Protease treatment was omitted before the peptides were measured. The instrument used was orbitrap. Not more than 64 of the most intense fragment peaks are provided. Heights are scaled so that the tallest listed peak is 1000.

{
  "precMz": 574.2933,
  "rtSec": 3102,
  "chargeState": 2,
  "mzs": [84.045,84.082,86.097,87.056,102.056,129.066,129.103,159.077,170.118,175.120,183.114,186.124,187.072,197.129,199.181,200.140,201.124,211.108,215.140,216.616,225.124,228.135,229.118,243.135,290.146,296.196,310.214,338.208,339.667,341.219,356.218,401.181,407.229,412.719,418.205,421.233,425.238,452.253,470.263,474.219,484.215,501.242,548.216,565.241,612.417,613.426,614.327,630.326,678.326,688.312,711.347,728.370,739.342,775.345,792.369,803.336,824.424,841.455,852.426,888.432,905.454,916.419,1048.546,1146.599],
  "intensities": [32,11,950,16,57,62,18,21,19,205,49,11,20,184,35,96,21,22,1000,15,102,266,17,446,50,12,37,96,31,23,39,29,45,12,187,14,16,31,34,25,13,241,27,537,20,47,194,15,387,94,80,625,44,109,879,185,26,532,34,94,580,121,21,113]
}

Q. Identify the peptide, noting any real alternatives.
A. EIINIM[Oxidation]QDR
Probability: 0.99
Also possible: n/a

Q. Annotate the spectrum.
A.
  175.120 y1 +R
  290.146 y2 +D
  418.205 y3 +Q
  565.241 y4 +M[Oxidation]
  678.326 y5 +I
  339.667 y5 2+
  792.369 y6 +N
  905.454 y7 +I
  243.135 b2 +EI
  356.218 b3 +I
  470.263 b4 +N
  401.181 y3-NH3
  501.242 y4-CH4SO
  548.216 y4-NH3
  614.327 y5-CH4SO
  728.370 y6-CH4SO
  775.345 y6-NH3
  841.455 y7-CH4SO
  888.432 y7-NH3
  225.124 b2-H2O
  338.208 b3-H2O
  452.253 b4-H2O
  102.056 a1
  215.140 a2
  200.140 internal IN-CO
  228.135 internal IN
  341.219 internal IIN
  84.045 immonium E-H2O
  86.097 immonium L/I
  87.056 immonium N